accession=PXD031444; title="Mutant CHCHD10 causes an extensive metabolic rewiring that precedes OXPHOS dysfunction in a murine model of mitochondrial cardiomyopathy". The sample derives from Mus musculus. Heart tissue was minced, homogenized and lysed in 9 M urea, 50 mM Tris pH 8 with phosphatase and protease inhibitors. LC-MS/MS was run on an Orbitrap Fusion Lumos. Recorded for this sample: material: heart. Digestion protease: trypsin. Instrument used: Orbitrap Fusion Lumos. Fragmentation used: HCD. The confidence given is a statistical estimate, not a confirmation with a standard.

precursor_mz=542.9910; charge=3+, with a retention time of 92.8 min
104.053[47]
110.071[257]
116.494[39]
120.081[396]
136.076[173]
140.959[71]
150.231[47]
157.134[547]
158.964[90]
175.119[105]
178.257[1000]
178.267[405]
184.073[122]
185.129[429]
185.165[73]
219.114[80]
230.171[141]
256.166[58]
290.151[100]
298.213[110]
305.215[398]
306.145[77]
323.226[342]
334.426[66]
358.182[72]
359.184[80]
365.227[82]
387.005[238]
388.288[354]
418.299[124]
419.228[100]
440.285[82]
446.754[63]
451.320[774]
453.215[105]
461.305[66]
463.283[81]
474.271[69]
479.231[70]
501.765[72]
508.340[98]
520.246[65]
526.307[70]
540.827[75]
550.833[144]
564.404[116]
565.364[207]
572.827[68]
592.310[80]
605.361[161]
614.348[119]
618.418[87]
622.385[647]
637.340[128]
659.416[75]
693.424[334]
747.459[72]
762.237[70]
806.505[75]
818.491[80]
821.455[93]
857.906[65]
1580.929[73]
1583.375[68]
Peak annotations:
451.320	y1
622.385	y3
157.134	a2
185.129	b2
305.215	cleaved tag
120.081	immonium F
693.424	y4
565.364	y2
136.076	immonium Y
605.361	y3-NH3
298.213	b3
453.215	int(AYAF)
290.151	int(AFA)
419.228	int(LAYA)
821.455	b8
306.145	int(AYA)
806.505	y5
256.166	int(ALA)
Peptide call: ALLAYAFALAGNK(+304.21)
Assignment confidence: 0.99
Competing matches: none
Elemental formula: C71[13C]7H124N16[15N]2O19
Theoretical neutral mass: 1625.9466 Da
Precursor error: +2.8 ppm
Cleavages seen: 7 of 12
Taxon: Mus musculus